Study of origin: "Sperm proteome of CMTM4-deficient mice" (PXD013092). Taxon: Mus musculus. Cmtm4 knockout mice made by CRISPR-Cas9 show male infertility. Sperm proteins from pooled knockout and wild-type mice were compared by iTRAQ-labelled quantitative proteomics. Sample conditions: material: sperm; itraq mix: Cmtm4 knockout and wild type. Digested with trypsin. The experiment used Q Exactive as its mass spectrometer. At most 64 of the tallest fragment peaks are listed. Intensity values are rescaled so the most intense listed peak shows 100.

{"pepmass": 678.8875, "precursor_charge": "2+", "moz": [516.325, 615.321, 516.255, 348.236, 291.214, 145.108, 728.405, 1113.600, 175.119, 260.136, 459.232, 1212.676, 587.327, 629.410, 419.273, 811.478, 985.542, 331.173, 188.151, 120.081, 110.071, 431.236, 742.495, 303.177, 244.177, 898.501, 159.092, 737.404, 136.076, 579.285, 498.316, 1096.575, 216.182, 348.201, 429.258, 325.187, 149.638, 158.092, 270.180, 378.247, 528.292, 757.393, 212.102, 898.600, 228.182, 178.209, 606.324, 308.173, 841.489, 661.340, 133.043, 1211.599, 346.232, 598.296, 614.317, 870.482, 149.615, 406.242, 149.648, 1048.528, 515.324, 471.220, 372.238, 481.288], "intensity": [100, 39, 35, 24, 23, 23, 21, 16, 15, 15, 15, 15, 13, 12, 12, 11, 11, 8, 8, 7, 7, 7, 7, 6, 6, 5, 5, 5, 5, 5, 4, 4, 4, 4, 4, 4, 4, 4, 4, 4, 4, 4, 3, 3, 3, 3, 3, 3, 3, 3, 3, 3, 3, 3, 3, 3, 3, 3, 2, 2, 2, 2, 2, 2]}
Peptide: [+144.1021]-VQSSPNLLAAGR
ID confidence: near certain
Other candidates: nothing close
Precursor mass error: -2.8 ppm; Cleavages seen: 8 of 11; Precursor neutral mass: 1355.760 Da; Order taken from the database: P5-N6, L8-A9, A10-G11
Fragment matches: 145.108 -> tag ion, 158.092 -> y1-NH3, 175.119 -> y1, 216.182 -> a1, 244.177 -> b1, 303.177 -> y3, 372.238 -> b2, 406.242 -> y8²⁺, 528.292 -> b4-H2O, 757.393 -> b6, 811.478 -> y8, 870.482 -> b7, 898.501 -> y9, 985.542 -> y10, 1096.575 -> y11-NH3, 1113.600 -> y11